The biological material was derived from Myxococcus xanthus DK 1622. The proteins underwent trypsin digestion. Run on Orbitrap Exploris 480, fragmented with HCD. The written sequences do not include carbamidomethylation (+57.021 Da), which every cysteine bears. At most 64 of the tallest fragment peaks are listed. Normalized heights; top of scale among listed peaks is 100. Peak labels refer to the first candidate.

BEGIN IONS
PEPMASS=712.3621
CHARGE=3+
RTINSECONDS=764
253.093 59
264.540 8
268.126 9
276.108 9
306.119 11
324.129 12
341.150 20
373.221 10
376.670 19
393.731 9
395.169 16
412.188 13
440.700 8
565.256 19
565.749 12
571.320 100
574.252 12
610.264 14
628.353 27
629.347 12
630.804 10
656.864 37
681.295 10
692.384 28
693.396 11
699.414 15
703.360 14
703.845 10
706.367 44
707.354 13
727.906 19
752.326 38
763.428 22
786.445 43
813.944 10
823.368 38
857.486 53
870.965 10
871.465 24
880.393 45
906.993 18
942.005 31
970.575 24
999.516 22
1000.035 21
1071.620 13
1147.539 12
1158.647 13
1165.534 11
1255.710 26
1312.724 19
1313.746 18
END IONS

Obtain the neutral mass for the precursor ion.
2134.064 Da, which is the difference m/z − 1.00728 multiplied by 3.

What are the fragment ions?
373.221 -> y3, 571.320 -> y5, 699.414 -> y6, 786.445 -> y7, 393.731 -> y7^2, 857.486 -> y8, 970.575 -> y9, 1071.620 -> y10, 1158.647 -> y11, 1255.710 -> y12, 628.353 -> y12^2, 1312.724 -> y13, 656.864 -> y13^2, 692.384 -> y14^2, 727.906 -> y15^2, 763.428 -> y16^2, 813.944 -> y17^2, 870.965 -> y18^2, 942.005 -> y20^2, 999.516 -> y21^2, 253.093 -> b2, 324.129 -> b3, 395.169 -> b4, 610.264 -> b6, 681.295 -> b7, 341.150 -> b7^2, 752.326 -> b8, 376.670 -> b8^2, 823.368 -> b9, 412.188 -> b9^2, 880.393 -> b10, 440.700 -> b10^2, 1165.534 -> b13, 306.119 -> b3-H2O, 574.252 -> b13-H2O^2, 630.804 -> b14-H2O^2, 706.367 -> prec-H2O^3

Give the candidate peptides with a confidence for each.
HDAANTAAAGPSTLASKPTPTR (90%)

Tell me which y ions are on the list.
y3, y5, y6, y7, y8, y9, y10, y11, y12, y13, y14, y15, y16, y17, y18, y20 and y21.

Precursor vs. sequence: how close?
The m/z should be 712.3662 in theory, so the error is -5.7 ppm.

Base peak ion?
The peak at m/z 571.320 is y5: the last 5 residues (PTPTR), charge 1+.

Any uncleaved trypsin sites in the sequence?
No missed cleavages.